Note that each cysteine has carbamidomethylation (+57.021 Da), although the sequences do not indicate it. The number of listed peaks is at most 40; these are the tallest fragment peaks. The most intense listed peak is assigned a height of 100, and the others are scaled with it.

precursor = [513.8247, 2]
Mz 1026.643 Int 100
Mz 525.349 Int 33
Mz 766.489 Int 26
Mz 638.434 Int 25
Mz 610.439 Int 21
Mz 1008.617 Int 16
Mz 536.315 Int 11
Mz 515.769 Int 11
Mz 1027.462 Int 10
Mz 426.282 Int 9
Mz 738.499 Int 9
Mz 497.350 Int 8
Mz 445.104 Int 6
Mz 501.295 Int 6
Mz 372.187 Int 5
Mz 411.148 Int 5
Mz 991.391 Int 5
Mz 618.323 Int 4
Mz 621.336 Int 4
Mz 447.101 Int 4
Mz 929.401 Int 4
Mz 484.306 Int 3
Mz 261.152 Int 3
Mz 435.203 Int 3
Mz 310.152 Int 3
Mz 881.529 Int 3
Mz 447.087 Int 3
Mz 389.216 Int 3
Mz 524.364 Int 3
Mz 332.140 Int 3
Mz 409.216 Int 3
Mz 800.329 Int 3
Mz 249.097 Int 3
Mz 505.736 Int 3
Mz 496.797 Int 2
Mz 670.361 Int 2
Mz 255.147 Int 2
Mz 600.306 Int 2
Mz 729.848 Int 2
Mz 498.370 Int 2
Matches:
1. RGVLVLQNK - 99%
Molecular formula: C45H83N15O12
Calculated monoisotopic mass: 1025.6346 Da
Explained intensity: 63%
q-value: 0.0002
From protein: Probable flagellum biosynthesis repressor protein FlbT (flbT, B8H5S2)
Stretches of unproven order: R1-L4, N8-K9
Assignments: y(2) 261.15; y(3)-NH3 372.19; y(3) 389.22; b(4) 426.28; b(5) 525.35; a(6) 610.44; b(6) 638.43; a(7) 738.50; b(7) 766.49; precursor 1026.64

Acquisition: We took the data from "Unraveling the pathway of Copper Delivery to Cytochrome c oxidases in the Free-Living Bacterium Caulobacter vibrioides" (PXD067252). The sample was taken from Caulobacter vibrioides NA1000. Sample details: strain: NA1000; material: whole cells. Digested with trypsin. Spectra from timsTOF Pro.